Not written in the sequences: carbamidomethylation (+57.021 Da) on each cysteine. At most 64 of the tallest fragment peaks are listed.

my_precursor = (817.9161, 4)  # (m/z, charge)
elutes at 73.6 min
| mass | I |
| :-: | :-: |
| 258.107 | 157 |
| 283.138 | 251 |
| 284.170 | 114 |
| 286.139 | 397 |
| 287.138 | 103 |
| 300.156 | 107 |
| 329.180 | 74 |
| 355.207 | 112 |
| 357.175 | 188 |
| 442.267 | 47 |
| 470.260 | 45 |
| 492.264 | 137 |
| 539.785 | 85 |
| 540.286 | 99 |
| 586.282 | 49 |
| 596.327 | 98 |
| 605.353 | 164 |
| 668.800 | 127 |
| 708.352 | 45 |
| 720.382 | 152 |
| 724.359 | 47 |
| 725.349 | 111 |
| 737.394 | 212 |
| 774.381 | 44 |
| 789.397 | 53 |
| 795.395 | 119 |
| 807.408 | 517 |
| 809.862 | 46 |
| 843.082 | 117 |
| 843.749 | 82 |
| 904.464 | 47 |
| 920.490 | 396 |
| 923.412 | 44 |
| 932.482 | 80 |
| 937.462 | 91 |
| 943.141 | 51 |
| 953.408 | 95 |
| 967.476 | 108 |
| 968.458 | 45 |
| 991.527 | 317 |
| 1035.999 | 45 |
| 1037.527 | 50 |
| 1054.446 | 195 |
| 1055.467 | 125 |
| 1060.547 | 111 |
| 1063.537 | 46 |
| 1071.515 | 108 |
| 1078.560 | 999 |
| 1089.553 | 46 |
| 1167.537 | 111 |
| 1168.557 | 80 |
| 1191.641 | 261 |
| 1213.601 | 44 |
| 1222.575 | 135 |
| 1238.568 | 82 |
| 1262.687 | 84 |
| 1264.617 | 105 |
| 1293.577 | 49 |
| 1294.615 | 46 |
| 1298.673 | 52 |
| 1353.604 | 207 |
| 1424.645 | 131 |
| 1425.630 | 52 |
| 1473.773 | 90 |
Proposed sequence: KKVADALTNAVAHVDDM[Oxidation]PNALSALSDLHAHK
Assignment confidence: 0.90
Next best: n/a
Mods: oxidation on M17 | Mass error: -9.7 ppm | Explained intensity: 61% | Bonds covered: 12 of 30 | Measured neutral mass: 3267.635 Da | Residues whose order the peaks leave open: K1-M17, P18-N19, H30-K31
Explained peaks: y10 = 1078.560; y7 = 807.408; int. VAD = 286.139; y8 = 920.490; y9 = 991.527; y11 = 1191.641; int. PNA = 283.138; y14^2+ = 737.394; int. VADA = 357.175; y5 = 605.353; int. ADA = 258.107; y6 = 720.382; y4 = 492.264; y2 = 284.170; y3 = 355.207; y10-H2O = 1060.547; int. DAL = 300.156; y10^2+ isotope = 540.286; y11^2+ = 596.327; y14 = 1473.773; y10^2+ = 539.785; y12 = 1262.687; int. LTN = 329.180; y7-H2O = 789.397

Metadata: The sample was taken from Homo sapiens. Note that fragmentation was by HCD.